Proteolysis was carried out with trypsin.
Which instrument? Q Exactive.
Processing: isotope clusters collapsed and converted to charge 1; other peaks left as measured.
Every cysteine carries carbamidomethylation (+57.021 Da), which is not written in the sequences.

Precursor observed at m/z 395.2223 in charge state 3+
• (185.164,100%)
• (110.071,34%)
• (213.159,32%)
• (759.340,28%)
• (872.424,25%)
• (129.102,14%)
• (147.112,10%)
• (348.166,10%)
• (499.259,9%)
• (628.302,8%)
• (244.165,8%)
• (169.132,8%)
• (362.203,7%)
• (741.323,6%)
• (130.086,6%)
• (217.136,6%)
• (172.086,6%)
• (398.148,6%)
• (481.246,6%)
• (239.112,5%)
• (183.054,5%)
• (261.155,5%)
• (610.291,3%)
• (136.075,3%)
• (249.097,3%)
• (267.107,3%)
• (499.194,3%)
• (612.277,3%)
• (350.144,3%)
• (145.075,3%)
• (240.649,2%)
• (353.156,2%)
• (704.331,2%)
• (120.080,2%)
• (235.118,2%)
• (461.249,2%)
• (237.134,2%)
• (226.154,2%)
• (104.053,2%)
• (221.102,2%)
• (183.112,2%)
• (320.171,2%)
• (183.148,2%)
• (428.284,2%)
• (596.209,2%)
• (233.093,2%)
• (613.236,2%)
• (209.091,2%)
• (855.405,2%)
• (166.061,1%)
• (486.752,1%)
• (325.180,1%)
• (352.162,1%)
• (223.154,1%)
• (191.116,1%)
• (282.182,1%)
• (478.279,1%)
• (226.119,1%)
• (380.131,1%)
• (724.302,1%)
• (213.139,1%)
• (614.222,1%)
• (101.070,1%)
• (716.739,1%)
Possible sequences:
  VIVLMEHTNK 99%
Mods: none | Formula: C52H90N14O15S | Calculated mass: 1182.6431 Da | Precursor error: +1.7 ppm | Bond coverage: 8 of 9 | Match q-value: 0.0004 | Measured neutral mass: 1182.645 Da | Stretches of unproven order: V1-I2
Marked peaks: y(1) at 147.112 | y(2) at 261.155 | y(3) at 362.203 | y(4) at 499.259 | y(5) at 628.302 | y(6) at 759.340 | y(7) at 872.424 | b(2) at 213.159 | y(1)-H2O at 129.102 | y(1)-NH3 at 130.086 | y(4)-H2O at 481.246 | y(5)-H2O at 610.291 | y(7)-NH3 at 855.405 | a(2) at 185.164 | internal HT-H2O at 221.102 | internal HT at 239.112 | internal EH-H2O at 249.097 | internal EH at 267.107 | internal HTN at 353.156 | internal MEH at 398.148 | internal MEHT at 499.194 | immonium M at 104.053 | immonium H at 110.071